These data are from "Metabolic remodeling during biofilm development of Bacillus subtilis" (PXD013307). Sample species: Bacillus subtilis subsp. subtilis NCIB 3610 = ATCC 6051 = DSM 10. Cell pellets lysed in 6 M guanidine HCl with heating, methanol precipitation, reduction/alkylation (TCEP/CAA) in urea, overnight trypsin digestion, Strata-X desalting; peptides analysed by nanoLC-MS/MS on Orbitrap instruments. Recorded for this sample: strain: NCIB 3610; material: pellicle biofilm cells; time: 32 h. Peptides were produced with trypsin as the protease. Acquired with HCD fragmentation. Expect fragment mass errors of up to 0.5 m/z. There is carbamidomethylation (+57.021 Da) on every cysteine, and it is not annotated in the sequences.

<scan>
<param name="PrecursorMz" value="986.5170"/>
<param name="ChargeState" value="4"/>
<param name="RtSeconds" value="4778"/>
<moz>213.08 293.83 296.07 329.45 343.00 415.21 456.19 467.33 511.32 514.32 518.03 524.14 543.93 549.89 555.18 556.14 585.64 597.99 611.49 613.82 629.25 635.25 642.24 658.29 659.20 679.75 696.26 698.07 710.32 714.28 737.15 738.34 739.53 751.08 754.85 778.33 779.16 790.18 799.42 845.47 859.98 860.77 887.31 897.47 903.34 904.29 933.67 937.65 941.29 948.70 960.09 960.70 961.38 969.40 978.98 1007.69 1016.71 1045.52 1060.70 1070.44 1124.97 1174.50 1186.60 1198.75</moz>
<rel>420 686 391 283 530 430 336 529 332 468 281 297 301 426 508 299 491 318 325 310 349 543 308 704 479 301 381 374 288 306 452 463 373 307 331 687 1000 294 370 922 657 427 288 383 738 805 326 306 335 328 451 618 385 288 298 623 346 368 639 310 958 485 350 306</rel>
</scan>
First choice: LVENVSLPVFAVSLGAVESILSYPATMSHAAMPKEER
Probability: 0.90
Next best: none
Modifications: none | Molecular formula: C176H284N44O54S2 | Monoisotopic mass: 3942.0271 Da | Protein's organism: Bacillus subtilis | Observed mass: 3942.039 Da
Peak assignments: 1124.97 y_20++, 658.29 y_5, 555.18 b_5, 1174.50 y_21++, 213.08 b_2, 1016.71 y_18++, 456.19 b_4, 642.24 b_6, 329.45 y_5++